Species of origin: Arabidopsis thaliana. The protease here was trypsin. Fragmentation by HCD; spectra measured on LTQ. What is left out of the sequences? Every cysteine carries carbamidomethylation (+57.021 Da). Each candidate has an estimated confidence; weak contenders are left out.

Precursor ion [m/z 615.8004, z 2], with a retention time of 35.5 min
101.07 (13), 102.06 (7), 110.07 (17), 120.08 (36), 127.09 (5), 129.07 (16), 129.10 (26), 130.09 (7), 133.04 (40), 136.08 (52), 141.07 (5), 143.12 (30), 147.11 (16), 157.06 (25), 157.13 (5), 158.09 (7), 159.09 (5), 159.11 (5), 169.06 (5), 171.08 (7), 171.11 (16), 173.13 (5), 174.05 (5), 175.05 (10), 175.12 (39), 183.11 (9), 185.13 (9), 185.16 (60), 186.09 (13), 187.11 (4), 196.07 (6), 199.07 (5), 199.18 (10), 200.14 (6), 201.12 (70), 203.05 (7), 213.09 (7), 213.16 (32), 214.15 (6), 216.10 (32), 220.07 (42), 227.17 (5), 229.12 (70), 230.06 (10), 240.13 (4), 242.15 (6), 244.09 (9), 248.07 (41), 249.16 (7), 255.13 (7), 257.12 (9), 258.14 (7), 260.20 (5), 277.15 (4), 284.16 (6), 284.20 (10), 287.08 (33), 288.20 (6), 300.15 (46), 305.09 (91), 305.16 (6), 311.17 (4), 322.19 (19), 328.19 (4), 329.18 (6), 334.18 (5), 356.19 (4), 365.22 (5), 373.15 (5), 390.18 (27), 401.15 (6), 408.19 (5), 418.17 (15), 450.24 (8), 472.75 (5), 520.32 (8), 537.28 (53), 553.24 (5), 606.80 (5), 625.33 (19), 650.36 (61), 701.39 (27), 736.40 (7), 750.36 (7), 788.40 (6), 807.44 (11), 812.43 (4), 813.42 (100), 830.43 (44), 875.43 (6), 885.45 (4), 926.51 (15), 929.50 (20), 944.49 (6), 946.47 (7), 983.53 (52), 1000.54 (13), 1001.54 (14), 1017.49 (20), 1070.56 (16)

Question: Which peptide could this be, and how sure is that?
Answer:
1. CSGLYLSQFR [0.99]

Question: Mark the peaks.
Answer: 175.12 -> y1 | 322.19 -> y2 | 450.24 -> y3 | 537.28 -> y4 | 650.36 -> y5 | 813.42 -> y6 | 926.51 -> y7 | 983.53 -> y8 | 1070.56 -> y9 | 248.07 -> b2 | 305.09 -> b3 | 418.17 -> b4 | 158.09 -> y1-NH3 | 305.16 -> y2-NH3 | 230.06 -> b2-H2O | 287.08 -> b3-H2O | 133.04 -> a1 | 220.07 -> a2 | 390.18 -> a4 | 606.80 -> parent-H2O²⁺ | 143.12 -> int GL-CO | 171.11 -> int GL | 173.13 -> int LS-CO | 183.11 -> int LS-H2O | 201.12 -> int LS | 216.10 -> int SQ | 240.13 -> int SGL-H2O | 249.16 -> int LY-CO | 258.14 -> int SGL | 277.15 -> int LY | 311.17 -> int LSQ-H2O | 329.18 -> int LSQ | 334.18 -> int GLY | 101.07 -> immonium Q | 120.08 -> immonium F | 136.08 -> immonium Y

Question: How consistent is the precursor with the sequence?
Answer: Theoretical m/z = 615.8004, thus error = 0.0 ppm.